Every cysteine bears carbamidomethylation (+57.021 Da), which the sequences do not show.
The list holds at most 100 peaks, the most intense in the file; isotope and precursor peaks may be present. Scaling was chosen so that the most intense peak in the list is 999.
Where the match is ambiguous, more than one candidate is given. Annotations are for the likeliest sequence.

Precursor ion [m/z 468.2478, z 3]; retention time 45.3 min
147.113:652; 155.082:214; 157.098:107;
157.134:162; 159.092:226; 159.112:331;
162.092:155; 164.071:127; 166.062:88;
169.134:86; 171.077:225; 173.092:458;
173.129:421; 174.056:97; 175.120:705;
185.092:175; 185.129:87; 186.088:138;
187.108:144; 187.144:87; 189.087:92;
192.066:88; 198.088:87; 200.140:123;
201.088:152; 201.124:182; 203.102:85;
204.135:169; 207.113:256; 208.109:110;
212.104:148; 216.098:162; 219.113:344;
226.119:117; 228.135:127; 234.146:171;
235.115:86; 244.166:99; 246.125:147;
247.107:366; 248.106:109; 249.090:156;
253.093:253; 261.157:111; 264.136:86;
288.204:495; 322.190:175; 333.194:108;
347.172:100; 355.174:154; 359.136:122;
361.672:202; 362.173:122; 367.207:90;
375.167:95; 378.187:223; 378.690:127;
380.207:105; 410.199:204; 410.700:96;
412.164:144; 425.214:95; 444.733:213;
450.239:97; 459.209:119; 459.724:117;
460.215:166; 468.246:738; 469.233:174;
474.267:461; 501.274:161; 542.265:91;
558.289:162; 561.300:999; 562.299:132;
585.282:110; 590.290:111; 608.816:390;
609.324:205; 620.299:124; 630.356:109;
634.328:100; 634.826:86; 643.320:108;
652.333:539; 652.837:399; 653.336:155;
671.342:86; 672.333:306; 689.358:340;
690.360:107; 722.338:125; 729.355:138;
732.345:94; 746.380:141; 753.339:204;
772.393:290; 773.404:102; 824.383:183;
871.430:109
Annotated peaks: 175.120 (y1+), 630.356 (y5+), 380.207 (y6++), 444.733 (y7++), 501.274 (y8++), 558.289 (y9++), 608.816 (y10++), 652.333 (y11++), 187.108 (b2+), 871.430 (y7-NH3+), 643.320 (y11-H2O++), 159.112 (a2+), 468.246 (prec+++), 652.837 (y11++ M+1), 653.336 (y11++ M+2)
Potential peptides:
#1 VSTNIEEGELRR	very strong
Elemental formula: C57H99N19O22
Theoretical neutral mass: 1401.7212 Da
Precursor mass error: +0.3 ppm
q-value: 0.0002
Protein's organism: Bombyx mori
Order taken from the database: G8-R11

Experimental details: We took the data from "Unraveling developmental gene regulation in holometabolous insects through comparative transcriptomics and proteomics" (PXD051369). organism=Bombyx mori. Sample conditions: material: whole animal; time: egg, freshly laid (white); stage: egg. Digestion protease: trypsin. Run on Orbitrap Exploris 480, fragmented with HCD.